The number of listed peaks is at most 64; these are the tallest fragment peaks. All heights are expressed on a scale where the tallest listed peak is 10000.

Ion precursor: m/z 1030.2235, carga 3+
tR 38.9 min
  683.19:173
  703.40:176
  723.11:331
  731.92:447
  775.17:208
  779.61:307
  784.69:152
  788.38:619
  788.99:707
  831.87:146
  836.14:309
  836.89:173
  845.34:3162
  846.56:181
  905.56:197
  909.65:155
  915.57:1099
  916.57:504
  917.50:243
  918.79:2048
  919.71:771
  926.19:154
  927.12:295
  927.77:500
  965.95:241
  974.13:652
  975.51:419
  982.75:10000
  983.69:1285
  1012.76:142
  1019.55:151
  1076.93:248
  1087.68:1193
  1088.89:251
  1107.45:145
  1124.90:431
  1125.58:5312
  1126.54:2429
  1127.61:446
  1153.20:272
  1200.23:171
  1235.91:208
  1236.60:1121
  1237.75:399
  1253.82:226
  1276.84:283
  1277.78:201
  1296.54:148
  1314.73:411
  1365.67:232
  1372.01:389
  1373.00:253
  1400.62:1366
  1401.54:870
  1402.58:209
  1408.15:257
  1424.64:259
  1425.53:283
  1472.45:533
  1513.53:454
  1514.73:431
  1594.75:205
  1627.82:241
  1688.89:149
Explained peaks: 915.57 y8; 1125.58 y10 +PL; 1400.62 y12 +FQ; 975.51 y17 2+; 1153.20 y20 2+ +KNI; 731.92 b13 2+; 788.38 b14 2+ +L; 1688.89 b15 +I; 845.34 b15 2+; 918.79 b16 2+ +F; 982.75 b17 2+ +Q; 1087.68 b19 2+ +PL; 1236.60 y11-NH3; 916.57 y8 M+1; 1126.54 y10 M+1; 1237.75 y11-NH3 M+1; 1401.54 y12 M+1
Top candidate: LQAINEDKNIHSVLIFQPLPDQIDAEK
P(correct): 99%
Runners-up: -
Chemical formula: C138H222N36O44
Mass error: +8.0 ppm
Matched intensity: 68%
Bonds covered: 8 of 26
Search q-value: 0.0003
Species: Acetobacterium wieringae
Precursor neutral mass: 3087.649 Da

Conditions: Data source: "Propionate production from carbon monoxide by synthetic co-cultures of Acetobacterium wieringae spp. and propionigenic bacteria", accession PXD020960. Organisms in this study: Acetobacterium wieringae and Anaerotignum neopropionicum DSM 3847. Conditions of this sample: strain: Acetobacterium wieringae strain JM + Anaerotignum neopropionicum DSM 3847; material: cell pellet; treatment: carbon monoxide with 20 mM acetate; medium: basal medium with 1 mM formate, 0.1 g/L yeast extract, 20 mM acetate, CO/N2/CO2 (50:30:20) headspace; time: day 4; extract: SDS lysate, in-gel trypsin digest; fraction: gel slice 1. The peptides result from digestion with trypsin. Spectra were acquired by CID fragmentation; the instrument was LTQ Orbitrap. Low-resolution MS/MS; allow 0.5 m/z on fragment masses.